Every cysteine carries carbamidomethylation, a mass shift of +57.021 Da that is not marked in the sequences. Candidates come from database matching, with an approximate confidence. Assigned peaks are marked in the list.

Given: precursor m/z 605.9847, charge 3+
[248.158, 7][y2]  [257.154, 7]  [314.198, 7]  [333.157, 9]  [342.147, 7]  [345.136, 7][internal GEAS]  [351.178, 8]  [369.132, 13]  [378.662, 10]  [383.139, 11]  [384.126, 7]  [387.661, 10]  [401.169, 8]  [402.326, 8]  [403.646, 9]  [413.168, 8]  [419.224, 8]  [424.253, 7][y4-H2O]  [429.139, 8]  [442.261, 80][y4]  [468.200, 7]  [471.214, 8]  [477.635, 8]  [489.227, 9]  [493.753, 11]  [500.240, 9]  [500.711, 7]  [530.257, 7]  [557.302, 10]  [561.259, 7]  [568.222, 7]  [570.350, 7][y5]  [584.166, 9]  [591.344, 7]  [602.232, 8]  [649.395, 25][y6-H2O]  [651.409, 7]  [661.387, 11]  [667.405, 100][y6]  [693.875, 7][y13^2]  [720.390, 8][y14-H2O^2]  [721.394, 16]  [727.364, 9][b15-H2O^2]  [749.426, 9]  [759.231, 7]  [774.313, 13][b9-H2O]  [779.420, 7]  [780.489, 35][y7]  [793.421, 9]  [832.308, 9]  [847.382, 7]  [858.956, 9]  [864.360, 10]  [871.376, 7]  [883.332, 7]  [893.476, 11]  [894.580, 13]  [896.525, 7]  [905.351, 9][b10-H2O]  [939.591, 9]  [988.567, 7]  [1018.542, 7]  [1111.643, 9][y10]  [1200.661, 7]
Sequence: TAGEASTSSMLIPKPPTK
Posterior probability: 90%
Elemental formula: C78H134N20O27S
Calculated monoisotopic mass: 1814.9448 Da
Share of listed intensity explained: 43%
Cleavages seen: 7 of 17
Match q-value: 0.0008

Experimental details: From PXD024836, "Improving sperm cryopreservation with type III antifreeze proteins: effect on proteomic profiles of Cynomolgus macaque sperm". Sample details: organism: Macaca fascicularis; material: sperm. Digested with trypsin. Acquired on timsTOF Pro.